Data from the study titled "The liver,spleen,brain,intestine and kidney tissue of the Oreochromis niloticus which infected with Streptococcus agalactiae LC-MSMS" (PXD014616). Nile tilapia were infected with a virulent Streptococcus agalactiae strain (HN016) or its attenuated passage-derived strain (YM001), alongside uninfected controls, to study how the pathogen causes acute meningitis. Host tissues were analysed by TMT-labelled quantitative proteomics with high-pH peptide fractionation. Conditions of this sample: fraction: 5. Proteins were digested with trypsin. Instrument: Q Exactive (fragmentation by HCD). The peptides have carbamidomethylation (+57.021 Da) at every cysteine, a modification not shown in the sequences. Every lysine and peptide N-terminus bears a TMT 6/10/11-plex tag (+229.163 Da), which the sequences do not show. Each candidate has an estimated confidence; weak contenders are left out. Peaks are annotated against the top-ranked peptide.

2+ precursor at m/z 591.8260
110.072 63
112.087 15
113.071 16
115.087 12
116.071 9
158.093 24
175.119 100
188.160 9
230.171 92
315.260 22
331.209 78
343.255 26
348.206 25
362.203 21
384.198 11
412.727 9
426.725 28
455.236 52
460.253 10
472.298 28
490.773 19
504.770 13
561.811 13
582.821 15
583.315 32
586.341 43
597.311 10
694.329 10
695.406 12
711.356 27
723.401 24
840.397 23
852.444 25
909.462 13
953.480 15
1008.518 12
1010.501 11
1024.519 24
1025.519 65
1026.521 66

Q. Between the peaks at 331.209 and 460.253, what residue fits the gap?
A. The interval measures 129.044 and matches glutamate (E), residue mass 129.043.

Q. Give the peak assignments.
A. 110.072 -> imm H, 112.087 -> imm R-17, 158.093 -> y1-17, 175.119 -> y1, 230.171 -> cleaved tag, 315.260 -> a1, 331.209 -> y3, 343.255 -> b1, 362.203 -> b4^2+, 426.725 -> b5^2+, 455.236 -> b6^2+, 460.253 -> y4, 472.298 -> b2, 504.770 -> b7^2+, 582.821 -> precursor-18^2+, 583.315 -> precursor-17^2+, 586.341 -> b3, 597.311 -> y5, 694.329 -> y6-17, 695.406 -> a4, 711.356 -> y6, 723.401 -> b4, 840.397 -> y7, 852.444 -> b5, 909.462 -> b6

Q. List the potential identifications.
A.
#1 LENHEGVR	0.99

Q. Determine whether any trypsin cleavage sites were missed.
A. The peptide contains none.

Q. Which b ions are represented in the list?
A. b1, b2, b3, b4, b5, b6 and b7.

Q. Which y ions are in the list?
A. y1, y3, y4, y5, y6 and y7.

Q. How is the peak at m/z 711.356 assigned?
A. At m/z 711.356 the ion is y6, which denotes the last 6 residues (NHEGVR), charge 1+.